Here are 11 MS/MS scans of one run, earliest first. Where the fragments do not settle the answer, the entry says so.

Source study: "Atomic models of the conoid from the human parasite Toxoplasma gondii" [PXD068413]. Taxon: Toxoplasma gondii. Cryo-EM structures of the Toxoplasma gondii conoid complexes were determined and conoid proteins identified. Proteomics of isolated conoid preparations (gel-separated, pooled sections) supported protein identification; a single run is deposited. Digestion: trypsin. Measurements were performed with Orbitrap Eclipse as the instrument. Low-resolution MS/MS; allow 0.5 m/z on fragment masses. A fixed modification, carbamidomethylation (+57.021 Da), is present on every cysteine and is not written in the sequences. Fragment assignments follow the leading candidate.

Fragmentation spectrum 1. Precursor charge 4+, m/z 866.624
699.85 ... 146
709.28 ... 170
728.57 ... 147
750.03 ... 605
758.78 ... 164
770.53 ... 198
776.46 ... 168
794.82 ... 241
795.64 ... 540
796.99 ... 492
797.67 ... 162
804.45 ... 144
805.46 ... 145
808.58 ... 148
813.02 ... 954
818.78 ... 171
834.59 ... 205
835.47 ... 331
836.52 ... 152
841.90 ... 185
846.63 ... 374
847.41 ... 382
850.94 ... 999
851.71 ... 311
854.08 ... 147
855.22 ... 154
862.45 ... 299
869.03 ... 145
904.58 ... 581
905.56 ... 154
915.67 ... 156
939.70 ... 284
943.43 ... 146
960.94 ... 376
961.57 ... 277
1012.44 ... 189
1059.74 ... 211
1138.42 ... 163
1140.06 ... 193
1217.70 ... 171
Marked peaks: 750.03 y19+++ or y12++, 862.45 prec-H2O++++, 869.03 b16++, 904.58 y8, 905.56 y8 isotope, 943.43 y16++, 960.94 y24+++, 1059.74 y27+++, 1138.42 b20++, 1217.70 b11
Leading candidate: TDAPAKHDEHDSHHGTNN[Deamidated]FYHM[Oxidation]PSHHSPSR - outside chance, 30%; else TDAPAKHDEHDSHHGTN[Deamidated]NFYHM[Oxidation]PSHHSPSR - outside chance, 15%

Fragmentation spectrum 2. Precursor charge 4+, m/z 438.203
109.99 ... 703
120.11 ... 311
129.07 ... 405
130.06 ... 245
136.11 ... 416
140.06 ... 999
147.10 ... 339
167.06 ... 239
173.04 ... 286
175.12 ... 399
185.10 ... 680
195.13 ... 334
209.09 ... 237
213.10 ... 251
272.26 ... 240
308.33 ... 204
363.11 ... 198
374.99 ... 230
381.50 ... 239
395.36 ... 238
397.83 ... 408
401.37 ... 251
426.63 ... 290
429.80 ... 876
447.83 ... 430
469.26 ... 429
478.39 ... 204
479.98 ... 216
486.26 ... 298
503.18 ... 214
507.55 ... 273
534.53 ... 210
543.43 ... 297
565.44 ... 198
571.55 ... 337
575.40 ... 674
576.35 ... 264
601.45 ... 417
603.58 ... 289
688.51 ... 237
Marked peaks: 109.99 Imm-H, 120.11 Imm-F, 129.07 y1-H2O, 147.10 y1, 213.10 b2-H2O, 395.36 y3, 469.26 y12+++, 507.55 y13+++, 603.58 y9++
Leading candidate: ETN[Deamidated]GAAHFLEHM[Oxidation]TFK - favoured, 80%

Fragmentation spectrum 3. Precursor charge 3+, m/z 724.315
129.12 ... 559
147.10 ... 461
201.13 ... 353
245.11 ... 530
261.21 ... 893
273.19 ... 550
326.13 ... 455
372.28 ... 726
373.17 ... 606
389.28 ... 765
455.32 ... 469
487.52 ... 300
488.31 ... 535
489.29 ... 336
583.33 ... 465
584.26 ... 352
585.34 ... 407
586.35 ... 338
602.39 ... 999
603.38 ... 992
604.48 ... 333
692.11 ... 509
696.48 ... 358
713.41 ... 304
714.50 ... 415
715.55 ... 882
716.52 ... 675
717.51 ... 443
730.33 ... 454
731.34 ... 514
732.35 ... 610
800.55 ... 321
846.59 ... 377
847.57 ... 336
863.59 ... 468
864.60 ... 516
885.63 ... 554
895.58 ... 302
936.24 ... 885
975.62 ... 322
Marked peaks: nothing assigned
Leading candidate: unassigned

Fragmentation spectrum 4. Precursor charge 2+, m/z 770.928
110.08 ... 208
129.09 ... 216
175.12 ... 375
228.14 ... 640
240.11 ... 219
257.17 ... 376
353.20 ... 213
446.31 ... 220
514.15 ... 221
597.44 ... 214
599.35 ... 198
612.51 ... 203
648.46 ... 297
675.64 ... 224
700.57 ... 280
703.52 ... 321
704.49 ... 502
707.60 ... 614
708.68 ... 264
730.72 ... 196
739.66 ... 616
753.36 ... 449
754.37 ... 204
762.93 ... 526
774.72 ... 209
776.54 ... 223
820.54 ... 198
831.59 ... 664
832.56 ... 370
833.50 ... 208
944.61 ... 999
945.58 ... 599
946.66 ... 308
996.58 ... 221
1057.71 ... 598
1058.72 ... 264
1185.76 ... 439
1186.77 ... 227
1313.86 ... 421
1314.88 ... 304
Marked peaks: 175.12 y1, 228.14 b2, 446.31 y4, 597.44 b5, 648.46 y11-H2O++, 703.52 y6, 820.54 b7-H2O, 831.59 y7, 832.56 y7 isotope, 944.61 y8, 945.58 y8 isotope, 1057.71 y9, 1058.72 y9 isotope, 1185.76 y10, 1186.77 y10 isotope, 1313.86 y11, 1314.88 y11 isotope
Leading candidate: VQQQIIQQQ[Deamidated]LSAR - uncertain, 50%; else VQQQIIQQ[Deamidated]QLSAR - uncertain, 40%; else VQQQIIQ[Deamidated]QQLSAR - outside chance, 5%

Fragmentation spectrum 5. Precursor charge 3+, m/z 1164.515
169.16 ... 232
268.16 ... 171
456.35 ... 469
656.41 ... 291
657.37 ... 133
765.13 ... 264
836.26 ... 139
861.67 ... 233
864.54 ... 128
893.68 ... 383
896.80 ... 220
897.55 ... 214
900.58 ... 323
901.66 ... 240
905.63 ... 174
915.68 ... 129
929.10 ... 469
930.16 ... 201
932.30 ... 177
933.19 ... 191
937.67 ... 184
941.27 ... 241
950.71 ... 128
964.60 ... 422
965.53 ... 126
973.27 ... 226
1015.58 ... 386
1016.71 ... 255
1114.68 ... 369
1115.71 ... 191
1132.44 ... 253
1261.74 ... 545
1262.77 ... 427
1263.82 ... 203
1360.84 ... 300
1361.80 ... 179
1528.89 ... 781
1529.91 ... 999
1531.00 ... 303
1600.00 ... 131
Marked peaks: 169.16 b2-H2O, 456.35 y4, 656.41 y6, 657.37 y6 isotope, 765.13 y14++, 836.26 y16++, 864.54 y17++, 900.58 y8, 901.66 y8 isotope, 1015.58 y9, 1016.71 y9 isotope, 1114.68 y10, 1115.71 y10 isotope, 1261.74 y11, 1262.77 y11 isotope, 1360.84 y12, 1361.80 y12 isotope, 1528.89 y14, 1600.00 y15
Leading candidate: Q[Deamidated]GTGYMVGHHTMSSTMGGAAPAVFVDEDAEPSPR - uncertain, 40%

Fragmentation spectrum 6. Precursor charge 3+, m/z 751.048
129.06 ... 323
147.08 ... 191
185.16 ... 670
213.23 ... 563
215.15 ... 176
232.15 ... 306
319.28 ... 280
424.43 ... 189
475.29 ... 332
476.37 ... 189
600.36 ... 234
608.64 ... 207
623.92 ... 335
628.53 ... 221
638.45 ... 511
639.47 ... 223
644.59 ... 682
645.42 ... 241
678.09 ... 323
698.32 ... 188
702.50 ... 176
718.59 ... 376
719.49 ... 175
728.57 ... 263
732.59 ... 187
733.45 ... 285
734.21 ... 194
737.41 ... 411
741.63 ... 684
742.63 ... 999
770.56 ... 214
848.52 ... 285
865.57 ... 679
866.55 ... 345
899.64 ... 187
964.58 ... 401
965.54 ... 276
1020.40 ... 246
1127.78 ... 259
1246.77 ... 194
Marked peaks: 147.08 y1, 185.16 a2, 213.23 b2, 319.28 y3, 475.29 y5, 608.64 b11++, 638.45 y6, 644.59 b12++, 737.41 y7, 848.52 y8-NH3, 865.57 y8, 866.55 y8 isotope, 899.64 y17++, 964.58 y9, 965.54 y9 isotope, 1020.40 y19++
Leading candidate: IVIKEN[Deamidated]EM[Oxidation]AGNAVQVYGVGDK - probable, 85%; else IVIKENEM[Oxidation]AGN[Deamidated]AVQVYGVGDK - outside chance, 5%
Formula: C97H159N25O34S
Intensity explained: 47%
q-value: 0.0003

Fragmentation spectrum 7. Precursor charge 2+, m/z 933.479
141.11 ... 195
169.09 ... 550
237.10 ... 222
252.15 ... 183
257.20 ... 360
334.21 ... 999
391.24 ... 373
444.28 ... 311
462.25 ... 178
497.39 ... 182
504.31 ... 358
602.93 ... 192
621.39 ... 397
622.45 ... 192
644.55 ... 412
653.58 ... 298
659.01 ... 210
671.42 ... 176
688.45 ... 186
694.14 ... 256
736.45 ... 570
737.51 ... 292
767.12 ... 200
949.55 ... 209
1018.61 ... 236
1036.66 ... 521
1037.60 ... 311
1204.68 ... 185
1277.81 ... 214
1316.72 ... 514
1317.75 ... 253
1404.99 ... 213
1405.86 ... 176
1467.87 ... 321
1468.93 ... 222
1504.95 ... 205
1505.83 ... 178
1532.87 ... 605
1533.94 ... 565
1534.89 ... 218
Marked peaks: 237.10 y2, 334.21 y3, 444.28 y4-H2O, 462.25 y4, 602.93 b11++, 621.39 b5, 622.45 b5 isotope, 653.58 b12++, 736.45 b6, 737.51 b6 isotope, 767.12 b14++, 949.55 b8, 1018.61 b9-H2O, 1036.66 b9, 1037.60 b9 isotope, 1204.68 b11, 1277.81 a12, 1404.99 b13, 1405.86 b13 isotope, 1532.87 b14, 1533.94 b14 isotope
Leading candidate: RHLVDN[Deamidated]NVSPATVQPAF - probable, 90%
Formula: C82H128N24O26
Intensity explained: 57%
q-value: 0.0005

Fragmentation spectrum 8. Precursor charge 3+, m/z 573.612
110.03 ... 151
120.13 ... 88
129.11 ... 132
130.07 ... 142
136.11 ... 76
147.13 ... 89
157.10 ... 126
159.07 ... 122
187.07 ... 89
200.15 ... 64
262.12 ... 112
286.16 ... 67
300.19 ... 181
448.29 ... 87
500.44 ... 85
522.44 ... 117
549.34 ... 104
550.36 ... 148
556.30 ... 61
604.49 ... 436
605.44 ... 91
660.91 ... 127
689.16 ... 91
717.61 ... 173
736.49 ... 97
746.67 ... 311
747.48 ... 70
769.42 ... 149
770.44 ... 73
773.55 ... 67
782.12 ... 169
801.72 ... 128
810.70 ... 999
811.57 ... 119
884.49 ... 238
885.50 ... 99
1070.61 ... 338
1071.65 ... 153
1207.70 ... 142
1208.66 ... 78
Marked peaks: 110.03 Imm-H, 129.11 a2 or y1-H2O, 130.07 y1-NH3, 136.11 Imm-Y, 147.13 y1, 157.10 b2, 159.07 Imm-W, 200.15 b4++, 262.12 y2, 286.16 b3, 448.29 y3, 549.34 y4, 604.49 y9++, 660.91 y10++, 717.61 y11++, 769.42 y6, 770.44 y6 isotope, 782.12 y12++, 810.70 y13++, 884.49 y7, 885.50 y7 isotope, 1070.61 y8, 1071.65 y8 isotope, 1207.70 y9, 1208.66 y9 isotope
Leading candidate: VGELLHWN[Deamidated]GYTWDK - probable, 95%
Formula: C81H111N19O23
Intensity explained: 72%
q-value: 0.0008

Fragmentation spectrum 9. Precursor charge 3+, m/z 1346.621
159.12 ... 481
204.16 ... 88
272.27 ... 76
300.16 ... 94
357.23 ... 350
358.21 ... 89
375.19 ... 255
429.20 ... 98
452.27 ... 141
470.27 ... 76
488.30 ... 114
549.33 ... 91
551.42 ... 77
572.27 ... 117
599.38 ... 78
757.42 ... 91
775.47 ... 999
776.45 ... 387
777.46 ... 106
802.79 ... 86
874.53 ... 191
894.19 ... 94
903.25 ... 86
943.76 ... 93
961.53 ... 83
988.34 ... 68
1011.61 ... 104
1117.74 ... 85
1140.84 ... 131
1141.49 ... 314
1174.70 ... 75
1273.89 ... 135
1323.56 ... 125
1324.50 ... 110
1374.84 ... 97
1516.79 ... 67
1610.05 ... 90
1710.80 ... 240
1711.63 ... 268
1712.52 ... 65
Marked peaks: 159.12 Imm-W, 204.16 y2, 357.23 b3-H2O, 358.21 b3-H2O isotope, 375.19 b3, 488.30 b4, 549.33 y5, 599.38 b5-H2O, 757.42 y7-H2O, 775.47 y7, 776.45 y7 isotope, 874.53 y8, 894.19 b17-H2O++, 903.25 b17++, 1011.61 y9, 1140.84 y33+++, 1174.70 y10, 1374.84 y12, 1516.79 y14
Leading candidate: TSWLEPPQEVESGHGVAEGDDLSVAAAEYHVPETEDGK isolated at M+2 - probable, 90%
Formula: C174H259N45O66
Intensity explained: 60%
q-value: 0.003

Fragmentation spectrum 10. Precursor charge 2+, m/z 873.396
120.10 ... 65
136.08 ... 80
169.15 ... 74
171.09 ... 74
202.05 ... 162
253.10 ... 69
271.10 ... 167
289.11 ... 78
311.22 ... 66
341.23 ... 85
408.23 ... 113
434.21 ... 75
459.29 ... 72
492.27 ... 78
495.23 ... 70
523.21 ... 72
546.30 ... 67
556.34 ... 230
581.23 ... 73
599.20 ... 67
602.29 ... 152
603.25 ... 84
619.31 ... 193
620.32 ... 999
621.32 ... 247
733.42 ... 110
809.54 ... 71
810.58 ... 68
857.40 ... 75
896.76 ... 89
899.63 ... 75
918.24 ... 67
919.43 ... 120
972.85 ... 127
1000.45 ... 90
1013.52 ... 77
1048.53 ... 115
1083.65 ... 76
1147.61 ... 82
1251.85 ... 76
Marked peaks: 120.10 Imm-F, 136.08 Imm-Y, 202.05 b2, 271.10 b3-H2O, 289.11 b3, 408.23 y3, 434.21 b4-H2O, 523.21 y4, 581.23 b5-H2O, 599.20 b5, 602.29 y5-H2O, 620.32 y5, 621.32 y5 isotope, 733.42 y6, 919.43 y7, 1013.52 b8, 1048.53 y8, 1147.61 y9
Leading candidate: NSSYFVEWIPN[Deamidated]NM[Oxidation]K - probable, 90%; else NSSYFVEWIPNN[Deamidated]M[Oxidation]K - outside chance, 10%
Formula: C79H112N18O25S
Intensity explained: 59%
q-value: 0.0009

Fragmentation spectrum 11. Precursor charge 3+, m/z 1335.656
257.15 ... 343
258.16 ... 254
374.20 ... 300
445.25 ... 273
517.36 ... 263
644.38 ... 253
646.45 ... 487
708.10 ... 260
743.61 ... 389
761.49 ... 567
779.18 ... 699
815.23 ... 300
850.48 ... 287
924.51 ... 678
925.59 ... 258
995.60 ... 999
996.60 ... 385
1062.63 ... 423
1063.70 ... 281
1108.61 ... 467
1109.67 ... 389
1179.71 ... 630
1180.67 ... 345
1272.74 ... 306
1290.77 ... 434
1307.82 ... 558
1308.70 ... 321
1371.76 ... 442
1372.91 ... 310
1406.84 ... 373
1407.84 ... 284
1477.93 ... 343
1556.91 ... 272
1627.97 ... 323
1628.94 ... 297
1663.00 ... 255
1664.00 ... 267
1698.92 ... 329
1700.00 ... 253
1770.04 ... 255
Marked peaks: 374.20 b4, 445.25 b5, 517.36 y4, 644.38 b7, 646.45 y5, 743.61 b14++, 761.49 y6, 779.18 b15++, 924.51 y7, 925.59 y7 isotope, 995.60 y8, 996.60 y8 isotope, 1062.63 b10, 1063.70 b10 isotope, 1108.61 y9, 1109.67 y9 isotope, 1179.71 y10, 1180.67 y10 isotope, 1272.74 b12, 1290.77 b27-H2O++ or y11-NH3, 1307.82 y11, 1308.70 y11 isotope, 1371.76 b13, 1372.91 b13 isotope, 1406.84 y12, 1407.84 y12 isotope, 1477.93 y13, 1556.91 b15, 1627.97 b16, 1628.94 b16 isotope, 1663.00 y15, 1664.00 y15 isotope, 1698.92 b17, 1700.00 b17 isotope, 1770.04 b18
Leading candidate: AAACAAQFDRPLVNAAAAGVDTEAGQAVQALAYDEELQK isolated at M+1 - secure, 98%
Formula: C171H271N49O60S
Intensity explained: 90%
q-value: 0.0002